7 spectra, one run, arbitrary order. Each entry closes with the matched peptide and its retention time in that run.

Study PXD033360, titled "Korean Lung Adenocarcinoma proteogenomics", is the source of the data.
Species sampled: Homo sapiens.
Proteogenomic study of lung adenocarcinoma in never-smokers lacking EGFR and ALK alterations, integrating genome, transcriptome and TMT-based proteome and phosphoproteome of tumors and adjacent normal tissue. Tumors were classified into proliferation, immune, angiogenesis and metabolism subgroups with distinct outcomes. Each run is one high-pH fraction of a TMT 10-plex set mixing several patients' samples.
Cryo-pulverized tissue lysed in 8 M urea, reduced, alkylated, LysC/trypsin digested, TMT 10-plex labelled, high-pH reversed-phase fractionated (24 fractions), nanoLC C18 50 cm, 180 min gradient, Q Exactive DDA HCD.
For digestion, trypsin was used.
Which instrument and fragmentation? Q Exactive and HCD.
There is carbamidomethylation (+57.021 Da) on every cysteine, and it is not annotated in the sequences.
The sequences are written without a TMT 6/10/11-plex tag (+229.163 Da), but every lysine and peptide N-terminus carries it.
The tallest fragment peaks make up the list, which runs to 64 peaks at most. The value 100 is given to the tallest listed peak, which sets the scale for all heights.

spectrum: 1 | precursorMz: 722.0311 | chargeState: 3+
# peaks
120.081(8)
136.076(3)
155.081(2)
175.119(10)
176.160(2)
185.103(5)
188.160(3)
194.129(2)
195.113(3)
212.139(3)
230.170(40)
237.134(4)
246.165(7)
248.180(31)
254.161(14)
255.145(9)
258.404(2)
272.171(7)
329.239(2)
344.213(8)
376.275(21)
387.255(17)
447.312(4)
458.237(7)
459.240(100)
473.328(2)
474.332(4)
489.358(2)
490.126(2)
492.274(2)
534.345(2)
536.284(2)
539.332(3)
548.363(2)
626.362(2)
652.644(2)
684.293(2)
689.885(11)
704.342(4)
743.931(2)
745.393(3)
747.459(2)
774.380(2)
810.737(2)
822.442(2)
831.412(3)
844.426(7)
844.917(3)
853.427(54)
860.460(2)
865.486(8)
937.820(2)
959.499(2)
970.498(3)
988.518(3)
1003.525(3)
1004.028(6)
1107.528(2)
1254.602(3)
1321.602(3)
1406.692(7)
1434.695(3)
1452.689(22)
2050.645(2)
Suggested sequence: GGDPRPTFSCSFSPGLPR - 99%
Peak assignments: 459.240: b3, 853.427: y15(2+), 230.170: tag ion, 1452.689: y13, 254.161: y2-H2O, 175.119: y1, 255.145: y2-NH3, 344.213: b2, 120.081: F immonium, 272.171: y2, 844.426: y15-H2O(2+), 539.332: y5, 1254.602: y11, 1434.695: y13-H2O, 844.917: y15-NH3(2+), 626.362: y6, 860.460: y8, 1107.528: y10, 155.081: internal PG
tR = 135.6 min

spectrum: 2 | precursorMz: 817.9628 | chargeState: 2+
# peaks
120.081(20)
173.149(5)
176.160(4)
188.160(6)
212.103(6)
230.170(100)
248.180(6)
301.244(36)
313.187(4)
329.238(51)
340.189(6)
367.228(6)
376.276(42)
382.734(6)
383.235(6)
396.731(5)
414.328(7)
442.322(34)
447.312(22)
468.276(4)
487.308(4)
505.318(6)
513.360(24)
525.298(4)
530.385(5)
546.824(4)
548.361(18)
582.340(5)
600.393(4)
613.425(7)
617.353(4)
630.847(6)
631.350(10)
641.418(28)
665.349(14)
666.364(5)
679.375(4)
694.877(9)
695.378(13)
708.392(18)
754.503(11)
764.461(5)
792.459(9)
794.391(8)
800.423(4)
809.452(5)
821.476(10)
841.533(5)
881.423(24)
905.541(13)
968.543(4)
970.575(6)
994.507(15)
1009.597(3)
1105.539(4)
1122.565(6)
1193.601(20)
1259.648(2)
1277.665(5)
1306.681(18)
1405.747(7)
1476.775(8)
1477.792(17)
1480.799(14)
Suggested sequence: VIAQLSECEK - 99%
Peak assignments: 230.170: tag ion, 329.238: b1, 376.276: y1, 301.244: a1, 442.322: b2, 641.418: b4, 513.360: b3, 881.423: y5, 1193.601: y8, 1306.681: y9, 994.507: y6, 665.349: y3, 754.503: b5, 794.391: y4, 613.425: a4, 414.328: a2, 1122.565: y7, 970.575: b7, 505.318: y2, 841.533: b6, 809.452: parent-NH3(2+), 313.187: internal IAQ, 487.308: y2-H2O, 1105.539: y7-NH3, 1259.648: b9
tR = 138.4 min

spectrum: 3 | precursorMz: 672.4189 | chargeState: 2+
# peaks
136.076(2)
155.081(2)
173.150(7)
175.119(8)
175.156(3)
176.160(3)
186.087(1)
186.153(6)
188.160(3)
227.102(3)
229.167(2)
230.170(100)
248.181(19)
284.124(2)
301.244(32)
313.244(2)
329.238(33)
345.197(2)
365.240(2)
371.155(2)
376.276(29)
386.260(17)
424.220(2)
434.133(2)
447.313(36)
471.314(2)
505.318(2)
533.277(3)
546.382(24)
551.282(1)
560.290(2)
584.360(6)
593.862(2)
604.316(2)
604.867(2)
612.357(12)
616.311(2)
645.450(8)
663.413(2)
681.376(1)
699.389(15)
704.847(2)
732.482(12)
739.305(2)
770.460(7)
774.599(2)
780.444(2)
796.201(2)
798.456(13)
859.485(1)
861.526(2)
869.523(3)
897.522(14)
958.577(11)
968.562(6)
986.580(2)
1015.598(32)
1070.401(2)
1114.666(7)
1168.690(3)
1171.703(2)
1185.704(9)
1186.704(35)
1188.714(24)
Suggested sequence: VGPESVVAK - 99%
Peak assignments: 230.170: tag ion, 447.313: y2, 329.238: b1, 1015.598: y8, 301.244: a1, 376.276: y1, 546.382: y3, 386.260: b2, 699.389: b5, 897.522: b7, 798.456: b6, 612.357: b4, 732.482: y5, 958.577: y7, 645.450: y4, 770.460: a6, 968.562: b8, 584.360: a4, 227.102: internal PE, 284.124: internal GPE, 861.526: y6, 780.444: b6-H2O, 663.413: parent-H2O(2+), 371.155: internal GPES, 155.081: internal GP, 681.376: b5-H2O
tR = 123.6 min

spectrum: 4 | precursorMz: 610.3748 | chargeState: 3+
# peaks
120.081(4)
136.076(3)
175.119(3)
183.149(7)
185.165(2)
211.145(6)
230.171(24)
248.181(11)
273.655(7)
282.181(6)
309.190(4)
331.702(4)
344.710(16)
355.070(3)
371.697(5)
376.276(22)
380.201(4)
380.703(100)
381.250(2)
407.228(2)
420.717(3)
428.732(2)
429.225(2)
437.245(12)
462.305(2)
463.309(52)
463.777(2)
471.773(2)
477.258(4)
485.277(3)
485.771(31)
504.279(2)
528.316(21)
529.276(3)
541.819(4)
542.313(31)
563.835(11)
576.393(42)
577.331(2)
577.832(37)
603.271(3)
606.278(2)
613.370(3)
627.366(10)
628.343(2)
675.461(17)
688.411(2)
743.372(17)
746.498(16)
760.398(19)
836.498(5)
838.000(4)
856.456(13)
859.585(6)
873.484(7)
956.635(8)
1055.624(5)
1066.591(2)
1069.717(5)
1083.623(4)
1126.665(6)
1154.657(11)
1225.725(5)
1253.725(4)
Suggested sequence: CRVDLPLAVLSK - 99%
Peak assignments: 380.703: b4(2+), 463.309: y2, 576.393: y3, 577.832: b8(2+), 485.771: b6(2+), 542.313: b7(2+), 230.171: tag ion, 376.276: y1, 760.398: b4, 743.372: b4-NH3, 675.461: y4, 746.498: y5, 856.456: b5-NH3, 437.245: b5(2+), 1154.657: b8, 627.366: b9(2+), 956.635: y7, 183.149: internal LP-CO, 873.484: b5, 273.655: b2(2+), 1126.665: a8, 282.181: internal PLA, 859.585: y6, 211.145: internal LP, 1225.725: a9, 1055.624: a7, 371.697: b4-H2O(2+), 1069.717: y8, 477.258: b6-NH3(2+), 1083.623: b7, 1253.725: b9, 529.276: b2-NH3, 381.250: internal PLAV, 628.343: b3-NH3, 1066.591: b7-NH3, 428.732: b5-NH3(2+)
tR = 154.5 min

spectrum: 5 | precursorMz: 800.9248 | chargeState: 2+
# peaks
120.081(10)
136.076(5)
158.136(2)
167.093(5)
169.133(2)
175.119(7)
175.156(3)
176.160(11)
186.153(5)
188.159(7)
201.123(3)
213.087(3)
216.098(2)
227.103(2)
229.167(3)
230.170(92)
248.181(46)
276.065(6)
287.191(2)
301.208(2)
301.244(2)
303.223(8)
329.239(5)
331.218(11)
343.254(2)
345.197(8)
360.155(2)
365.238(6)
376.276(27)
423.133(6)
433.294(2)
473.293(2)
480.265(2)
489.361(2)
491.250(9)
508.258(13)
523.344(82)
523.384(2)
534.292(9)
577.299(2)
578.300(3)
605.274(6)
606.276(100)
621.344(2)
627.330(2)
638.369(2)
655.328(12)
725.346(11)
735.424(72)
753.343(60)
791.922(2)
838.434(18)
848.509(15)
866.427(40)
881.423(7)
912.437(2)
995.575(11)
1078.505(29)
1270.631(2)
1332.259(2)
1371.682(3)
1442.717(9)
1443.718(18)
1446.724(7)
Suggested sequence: TCDFLPDFK - 99%
Peak assignments: 606.276: b3, 230.170: tag ion, 523.344: y2, 735.424: y4, 753.343: b4, 866.427: b5, 1078.505: b7, 376.276: y1, 838.434: a5, 848.509: y5, 995.575: y6, 331.218: b1, 725.346: a4, 120.081: F immonium, 491.250: b2, 303.223: a1, 423.133: internal CDF, 276.065: internal CD, 213.087: internal PD, 638.369: y3, 360.155: internal PDF, 791.922: parent-H2O(2+), 1270.631: y8, 621.344: y3-NH3
tR = 161.3 min

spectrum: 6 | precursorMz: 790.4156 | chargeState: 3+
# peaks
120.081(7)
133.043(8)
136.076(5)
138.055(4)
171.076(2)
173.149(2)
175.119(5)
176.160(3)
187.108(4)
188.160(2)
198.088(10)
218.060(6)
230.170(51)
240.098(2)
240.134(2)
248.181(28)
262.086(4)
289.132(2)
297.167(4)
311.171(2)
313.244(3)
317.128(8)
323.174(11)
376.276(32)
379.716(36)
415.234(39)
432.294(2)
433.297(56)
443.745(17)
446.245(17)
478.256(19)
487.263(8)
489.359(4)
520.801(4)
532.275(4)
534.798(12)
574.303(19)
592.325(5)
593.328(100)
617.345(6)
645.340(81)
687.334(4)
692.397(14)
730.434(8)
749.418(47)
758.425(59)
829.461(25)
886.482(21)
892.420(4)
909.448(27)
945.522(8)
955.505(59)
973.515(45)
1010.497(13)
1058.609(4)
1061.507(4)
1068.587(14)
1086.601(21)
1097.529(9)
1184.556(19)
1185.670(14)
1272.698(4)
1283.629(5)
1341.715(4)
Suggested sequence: TDQALAGSLVSSTCGVCGK - 90%
Peak assignments: 593.328: y3, 645.340: b4, 758.425: b5, 955.505: b8-H2O, 433.297: y2, 230.170: tag ion, 749.418: y5, 973.515: b8, 376.276: y1, 909.448: y6, 829.461: b6, 1086.601: b9, 886.482: b7, 574.303: b3, 1184.556: y9, 446.245: b2, 1068.587: b9-H2O, 692.397: y4, 1185.670: b10, 1010.497: y7, 1097.529: y8, 730.434: a5, 133.043: C(cam) immonium, 945.522: a8, 317.128: internal CGV, 617.345: a4, 218.060: internal CG, 1283.629: y10, 1058.609: a9, 892.420: y6-NH3, 297.167: y3(2+), 187.108: internal VS, 262.086: internal TC, 1272.698: b11, 1341.715: b12-H2O
tR = 146.8 min

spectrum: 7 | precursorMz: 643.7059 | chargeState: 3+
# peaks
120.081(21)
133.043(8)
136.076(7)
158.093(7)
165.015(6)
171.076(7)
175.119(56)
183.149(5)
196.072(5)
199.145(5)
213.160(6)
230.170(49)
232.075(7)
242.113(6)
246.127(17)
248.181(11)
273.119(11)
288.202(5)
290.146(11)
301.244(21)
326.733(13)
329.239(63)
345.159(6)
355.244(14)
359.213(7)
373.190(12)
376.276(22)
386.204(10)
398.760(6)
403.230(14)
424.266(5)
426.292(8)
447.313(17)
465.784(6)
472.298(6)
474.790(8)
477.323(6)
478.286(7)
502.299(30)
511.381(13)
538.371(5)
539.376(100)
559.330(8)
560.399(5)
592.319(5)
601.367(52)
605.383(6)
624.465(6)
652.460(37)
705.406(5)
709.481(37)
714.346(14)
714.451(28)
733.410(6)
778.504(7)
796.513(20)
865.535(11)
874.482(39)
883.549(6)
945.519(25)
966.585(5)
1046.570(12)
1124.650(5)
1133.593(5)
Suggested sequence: VPLLGSSTACIVVLDR - 99%
Peak assignments: 539.376: b3, 329.239: b1, 175.119: y1, 601.367: y5, 230.170: tag ion, 874.482: y7, 709.481: b5, 652.460: b4, 502.299: y4, 714.451: y6, 945.519: y8, 301.244: a1, 796.513: b6, 403.230: y3, 511.381: a3, 1046.570: y9, 373.190: internal CIV, 290.146: y2, 865.535: b7-H2O, 273.119: y2-NH3, 386.204: y3-NH3, 426.292: b2, 133.043: C(cam) immonium, 778.504: b6-H2O, 232.075: internal AC, 158.093: y1-NH3, 624.465: a4, 213.160: internal IV, 883.549: b7, 345.159: internal ACI, 966.585: b8-H2O, 199.145: internal VV, 1133.593: y10
tR = 168.8 min